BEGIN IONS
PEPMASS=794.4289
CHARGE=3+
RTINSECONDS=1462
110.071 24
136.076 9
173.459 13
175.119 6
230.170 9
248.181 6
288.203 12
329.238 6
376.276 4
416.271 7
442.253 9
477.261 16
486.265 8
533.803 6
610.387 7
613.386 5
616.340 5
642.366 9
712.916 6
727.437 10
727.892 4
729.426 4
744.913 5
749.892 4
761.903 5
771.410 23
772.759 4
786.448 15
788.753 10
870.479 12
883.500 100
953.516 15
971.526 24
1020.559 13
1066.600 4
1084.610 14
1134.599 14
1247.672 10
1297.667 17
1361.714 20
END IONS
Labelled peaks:
y1 175.119
y2 288.203
y5 616.340
y6 729.426
y7 786.448
y8 883.500
y8^2 442.253
y9 1020.559
y10 1134.599
y11 1297.667
b1 329.238
b2 416.271
b4 642.366
b5 771.410
b6 870.479
b7 971.526
b8 1084.610
b9 1247.672
b10 1361.714
b11^2 749.892
b7-18 953.516
b8-18 1066.600
parent-17^3 788.753
immonium H 110.071
immonium Y 136.076
tag ion 230.170
Sequence: [+229.1629]-VSPEEVTIYNHPGIQAELR
Match probability: 99%
Alternatives: none
Elemental formula: C103[13C]4H170N27[15N]O33
Precursor mass error: +2.5 ppm
Explained intensity: 80%
Bond coverage: 15 of 18
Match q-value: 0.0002
Source protein: Nuclear pore membrane glycoprotein 210 (NUP210, Q8TEM1)
Taxon: Homo sapiens
Order taken from the database: P3-E4, Q15-E17

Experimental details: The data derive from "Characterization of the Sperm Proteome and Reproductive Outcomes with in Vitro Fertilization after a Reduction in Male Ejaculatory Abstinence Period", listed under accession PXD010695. Organism(s): Homo sapiens. Recorded for this sample: material: sperm from semen; clinical group: normal. Cleavage enzyme: trypsin. MS instrument: Orbitrap Fusion | fragmentation: HCD.